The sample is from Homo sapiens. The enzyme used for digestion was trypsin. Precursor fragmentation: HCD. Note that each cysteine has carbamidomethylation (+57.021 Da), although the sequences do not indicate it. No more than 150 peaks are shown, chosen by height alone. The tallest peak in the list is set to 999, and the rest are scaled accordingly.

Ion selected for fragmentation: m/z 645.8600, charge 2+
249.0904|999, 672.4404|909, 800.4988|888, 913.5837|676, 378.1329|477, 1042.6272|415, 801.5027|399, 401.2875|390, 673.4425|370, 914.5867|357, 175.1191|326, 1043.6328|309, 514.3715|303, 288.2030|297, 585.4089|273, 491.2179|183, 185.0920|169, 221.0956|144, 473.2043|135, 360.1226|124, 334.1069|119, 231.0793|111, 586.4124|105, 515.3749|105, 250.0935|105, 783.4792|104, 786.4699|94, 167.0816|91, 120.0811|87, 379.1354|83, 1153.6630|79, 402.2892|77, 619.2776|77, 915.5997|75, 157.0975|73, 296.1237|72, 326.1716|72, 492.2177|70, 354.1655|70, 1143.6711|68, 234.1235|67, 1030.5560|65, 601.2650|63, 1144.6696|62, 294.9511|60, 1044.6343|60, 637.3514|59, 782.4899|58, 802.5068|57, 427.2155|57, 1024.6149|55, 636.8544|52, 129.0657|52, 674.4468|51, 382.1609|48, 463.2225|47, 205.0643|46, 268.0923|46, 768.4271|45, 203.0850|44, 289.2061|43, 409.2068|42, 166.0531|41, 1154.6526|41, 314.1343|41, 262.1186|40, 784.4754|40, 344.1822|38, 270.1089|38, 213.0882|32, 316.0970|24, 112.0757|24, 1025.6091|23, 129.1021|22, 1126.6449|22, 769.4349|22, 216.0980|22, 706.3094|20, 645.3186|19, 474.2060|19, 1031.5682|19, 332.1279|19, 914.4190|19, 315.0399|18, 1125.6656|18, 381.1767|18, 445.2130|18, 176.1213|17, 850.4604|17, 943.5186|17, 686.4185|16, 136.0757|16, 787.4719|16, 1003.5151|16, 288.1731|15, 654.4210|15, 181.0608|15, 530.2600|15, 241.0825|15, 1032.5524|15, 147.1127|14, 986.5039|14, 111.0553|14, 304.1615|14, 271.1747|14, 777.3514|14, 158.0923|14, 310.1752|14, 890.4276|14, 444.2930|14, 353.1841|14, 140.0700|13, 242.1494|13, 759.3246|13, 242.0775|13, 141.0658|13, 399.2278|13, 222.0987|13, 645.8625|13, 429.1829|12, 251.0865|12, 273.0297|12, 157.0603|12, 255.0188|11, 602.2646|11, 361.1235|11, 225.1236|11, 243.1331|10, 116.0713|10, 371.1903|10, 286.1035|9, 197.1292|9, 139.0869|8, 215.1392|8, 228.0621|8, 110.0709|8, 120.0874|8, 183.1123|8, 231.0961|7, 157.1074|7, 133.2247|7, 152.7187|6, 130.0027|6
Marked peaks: y1 = 175.1191, y2 = 288.2030, y3 = 401.2875, y4 = 514.3715, y5 = 585.4089, y6 = 672.4404, y7 = 800.4988, y8 = 913.5837, y9 = 1042.6272, y10 = 1143.6711, b2 = 249.0904, b3 = 378.1329, b4 = 491.2179, b5 = 619.2776, b6 = 706.3094, b7 = 777.3514, b8 = 890.4276, b9 = 1003.5151, y1-H2O = 157.1074, y1-NH3 = 158.0923, y2-NH3 = 271.1747, y7-H2O = 782.4899, y7-NH3 = 783.4792, y9-H2O = 1024.6149, y10-H2O = 1125.6656, y10-NH3 = 1126.6449, b2-CH4SO = 185.0920, b2-H2O = 231.0793, b3-CH4SO = 314.1343, b3-H2O = 360.1226, b4-H2O = 473.2043, b5-H2O = 601.2650, a2 = 221.0956, a4 = 463.2225, p-H2O^2+ = 636.8544, p-NH3^2+ = 637.3514, p^2+ = 645.8625, internal TE-H2O = 213.0882, internal EL-CO = 215.1392, internal QS = 216.0980, internal EL-H2O = 225.1236, internal TE = 231.0961, internal LQ = 242.1494, internal EL = 243.1331, internal TEL-H2O = 326.1716, internal TEL = 344.1822, internal ELQ-H2O = 353.1841, internal ELQ = 371.1903, y1 M+1 = 176.1213, a2 M+1 = 222.0987, b2 M+1 = 250.0935, y2 M+1 = 289.2061, b3-H2O M+1 = 361.1235, b3 M+1 = 379.1354, y3 M+1 = 402.2892, b4-H2O M+1 = 474.2060, b4 M+1 = 492.2177, y4 M+1 = 515.3749, y5 M+1 = 586.4124, b5-H2O M+1 = 602.2646, y6 M+1 = 673.4425, y6 M+2 = 674.4468, y7-NH3 M+1 = 784.4754, y7 M+1 = 801.5027, y7 M+2 = 802.5068, y8 M+1 = 914.5867, y9-H2O M+1 = 1025.6091, y9 M+1 = 1043.6328, y9 M+2 = 1044.6343, y10 M+1 = 1144.6696
ID: M(ox)TELQSALLLR
Posterior probability: 0.99
Matched intensity: 82%
Order not shown by the fragments: none